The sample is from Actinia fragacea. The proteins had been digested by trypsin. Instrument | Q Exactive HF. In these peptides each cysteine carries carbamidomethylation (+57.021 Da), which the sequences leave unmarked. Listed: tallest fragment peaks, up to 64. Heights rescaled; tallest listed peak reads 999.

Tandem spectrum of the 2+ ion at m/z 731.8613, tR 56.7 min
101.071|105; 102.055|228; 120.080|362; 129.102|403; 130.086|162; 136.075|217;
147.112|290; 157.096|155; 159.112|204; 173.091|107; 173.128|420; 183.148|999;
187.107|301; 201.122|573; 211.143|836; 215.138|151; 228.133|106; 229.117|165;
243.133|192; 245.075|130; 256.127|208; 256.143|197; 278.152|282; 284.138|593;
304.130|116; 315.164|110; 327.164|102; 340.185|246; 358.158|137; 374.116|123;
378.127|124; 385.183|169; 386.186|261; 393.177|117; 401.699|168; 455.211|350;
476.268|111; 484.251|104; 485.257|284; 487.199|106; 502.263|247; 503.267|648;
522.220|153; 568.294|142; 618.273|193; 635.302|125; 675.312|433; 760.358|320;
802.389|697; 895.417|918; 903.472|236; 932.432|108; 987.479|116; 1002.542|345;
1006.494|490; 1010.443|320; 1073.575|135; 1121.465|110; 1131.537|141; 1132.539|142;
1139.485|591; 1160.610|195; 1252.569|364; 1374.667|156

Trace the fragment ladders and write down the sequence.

Precursor (2+) at m/z 731.8613: neutral mass 1461.708 Da.

y ions read from the C-terminal end; the starting point is water plus a proton (19.018):
y1 147.112: +128.094 = K
y2 278.152: +131.040 = M
y3 393.177: +115.025 = D
y4 522.220: +129.043 = E
y5 635.302: +113.082 = L/I
y7 895.417: +260.115 = a gap that fits L/I + M(+15.99), or P + Y (order open)
y8 1010.443: +115.026 = D
y9 1139.485: +129.042 = E
y10 1252.569: +113.084 = L/I
From the final y ion to the full peptide (MH+): 210.15 = a gap that fits L/I + P (order open)

b ladder (N-terminus first), start = proton (1.007):
b2 211.143: +210.136 = a gap that fits L/I + P (order open)
b? 568.294: +357.151 = an unresolved gap

These singly charged ions give only part of the sequence: [210.136]LED[260.115]LEDMK. Mass does not tell L from I, so L stands for either.

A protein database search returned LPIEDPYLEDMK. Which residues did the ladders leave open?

The gap of 210.136 is LP, calculated 210.137.
The gap of 260.115 is PY, calculated 260.116.
Total: 1461.706 Da calculated, 1461.708 Da from the precursor.

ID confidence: very strong
Peak labels: 102.06 is imm E; 129.10 is y1-H2O; 130.09 is y1-NH3; 136.08 is imm Y; 147.11 is y1; 183.15 is a2; 211.14 is b2; 278.15 is y2; 340.19 is internal PIE; 358.16 is internal IED; 393.18 is y3; 455.21 is internal PIED; 522.22 is y4; 568.29 is b5; 618.27 is y5-NH3; 635.30 is y5; 675.31 is y11^2; 895.42 is y7; 1010.44 is y8; 1121.47 is y9-H2O; 1139.49 is y9; 1252.57 is y10